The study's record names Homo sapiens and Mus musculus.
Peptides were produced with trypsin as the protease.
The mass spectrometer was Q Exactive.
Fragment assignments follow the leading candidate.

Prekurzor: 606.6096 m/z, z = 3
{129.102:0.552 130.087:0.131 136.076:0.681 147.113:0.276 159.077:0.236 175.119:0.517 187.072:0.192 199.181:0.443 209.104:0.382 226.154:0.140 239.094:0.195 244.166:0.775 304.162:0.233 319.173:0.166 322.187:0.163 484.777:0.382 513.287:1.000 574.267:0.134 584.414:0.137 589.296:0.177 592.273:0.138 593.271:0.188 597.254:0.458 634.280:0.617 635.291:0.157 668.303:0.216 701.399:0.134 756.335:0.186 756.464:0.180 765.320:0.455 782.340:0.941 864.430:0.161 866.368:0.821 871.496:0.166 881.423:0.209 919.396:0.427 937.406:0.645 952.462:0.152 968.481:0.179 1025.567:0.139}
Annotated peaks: y1+ = 175.119; b2+ = 209.104; y2+ = 304.162; b3+ = 322.187; y5+ = 634.280; b7+ = 668.303; y6+ = 765.320; b8+ = 782.340; y7+ = 866.368; y8-H2O+ = 919.396; y8+ = 937.406
Proposed sequence: AHLGSSDNVATMSNEER (very high, 99%)
PTMs: none; Formula: C71H116N24O30S; Mass error: +3.3 ppm; Matched intensity: 40%; Cleavages seen: 10 of 16; Source protein: Soluble lamin-associated protein of 75 kDa (FAM169A, Q9Y6X4); Protein positions: 522-538; Taxon: Homo sapiens; Measured neutral mass: 1816.807 Da; Order taken from the database: A1-H2, G4-D7, S13-E15